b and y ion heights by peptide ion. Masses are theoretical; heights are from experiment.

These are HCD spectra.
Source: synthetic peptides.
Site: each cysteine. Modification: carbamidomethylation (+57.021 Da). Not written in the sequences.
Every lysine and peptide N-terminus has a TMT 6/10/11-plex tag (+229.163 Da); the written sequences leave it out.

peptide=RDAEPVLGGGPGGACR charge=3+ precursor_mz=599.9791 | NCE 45
[
175.119:29.0 [y1]
193.639:5.0 [b1(2+)]
251.153:45.0 [b2(2+)]
286.671:11.0 [b3(2+)]
309.145:11.0 [y6(2+)]
335.150:4.0 [y2]
351.193:45.0 [b4(2+)]
386.271:8.0 [b1]
399.719:100.0 [b5(2+)]
406.187:3.0 [y3]
449.253:12.0 [b6(2+)]
463.208:8.0 [y4]
501.298:9.0 [b2]
505.795:3.0 [b7(2+)]
520.230:30.0 [y5]
534.306:3.0 [b8(2+)]
549.280:1.0 [y12(2+)]
562.817:2.0 [b9(2+)]
572.335:6.0 [b3]
591.327:7.0 [b10(2+)]
617.282:12.0 [y6]
668.365:2.0 [b12(2+)]
674.304:5.0 [y7]
701.378:26.0 [b4]
731.325:13.0 [y8]
788.347:50.0 [y9]
798.431:7.0 [b5]
897.499:9.0 [b6]
901.431:25.0 [y10]
1000.499:3.0 [y11]
1010.583:1.0 [b7]
1097.552:5.0 [y12]
1124.626:1.0 [b9]
1181.648:2.0 [b10]
]

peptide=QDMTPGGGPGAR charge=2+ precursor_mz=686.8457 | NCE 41
[
175.119:56.0 [y1]
246.156:4.0 [y2]
286.151:7.0 [y7(2+)]
358.229:30.0 [b1]
400.230:15.0 [y4]
457.252:7.0 [y5]
473.256:100.0 [b2]
514.273:8.0 [y6]
571.295:7.0 [y7]
604.296:42.0 [b3]
668.347:50.0 [y8]
705.344:52.0 [b4]
769.395:13.0 [y9]
859.418:6.0 [b6]
900.436:66.0 [y10]
916.440:11.0 [b7]
973.461:27.0 [b8]
1015.463:25.0 [y11]
]

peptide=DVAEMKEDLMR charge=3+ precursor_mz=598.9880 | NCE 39
[
175.119:67.0 [y1]
306.159:4.0 [y2]
345.197:29.0 [b1]
419.243:70.0 [y3]
444.266:15.0 [b2]
510.789:1.0 [y6(2+)]
515.303:16.0 [b3]
534.270:9.0 [y4]
566.825:12.0 [b6(2+)]
576.309:14.0 [y7(2+)]
631.347:11.0 [b7(2+)]
640.831:4.0 [y8(2+)]
644.345:20.0 [b4]
663.313:3.0 [y5]
676.349:8.0 [y9(2+)]
688.860:100.0 [b8(2+)]
725.883:19.0 [y10(2+)]
745.402:21.0 [b9(2+)]
775.386:5.0 [b5]
810.922:14.0 [b10(2+)]
]